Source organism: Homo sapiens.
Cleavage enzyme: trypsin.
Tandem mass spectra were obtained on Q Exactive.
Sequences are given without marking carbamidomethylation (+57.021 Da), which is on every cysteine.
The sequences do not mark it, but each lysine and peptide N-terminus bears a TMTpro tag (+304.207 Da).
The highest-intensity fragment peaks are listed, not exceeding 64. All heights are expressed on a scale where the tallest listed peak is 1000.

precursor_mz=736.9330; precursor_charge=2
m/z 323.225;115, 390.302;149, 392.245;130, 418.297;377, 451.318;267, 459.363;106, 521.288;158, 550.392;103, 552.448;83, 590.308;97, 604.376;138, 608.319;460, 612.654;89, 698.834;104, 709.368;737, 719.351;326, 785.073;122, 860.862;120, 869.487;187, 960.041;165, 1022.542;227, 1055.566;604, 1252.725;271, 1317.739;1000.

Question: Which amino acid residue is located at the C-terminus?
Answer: The residue is lysine (K).

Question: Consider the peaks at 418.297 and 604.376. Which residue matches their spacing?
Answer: The peaks are 186.079 apart, matching tryptophan (W) with residue mass 186.079.

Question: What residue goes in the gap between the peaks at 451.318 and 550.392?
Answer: Observed 99.074, residue mass 99.068, matched to valine (V).

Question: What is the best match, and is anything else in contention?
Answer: IWMGMVK - fairly confident, 95%

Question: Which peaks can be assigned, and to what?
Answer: 390.30 (a1); 418.30 (b1); 451.32 (y1); 550.39 (y2); 604.38 (b2); 869.49 (y5); 1022.54 (b6); 1055.57 (y6)

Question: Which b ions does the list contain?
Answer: b1, b2 and b6.

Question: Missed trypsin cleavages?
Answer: It has none.

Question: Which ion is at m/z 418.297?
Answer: m/z 418.297, ion b1, the first residue (I), charge 1+.

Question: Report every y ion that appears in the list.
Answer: y1, y2, y5 and y6.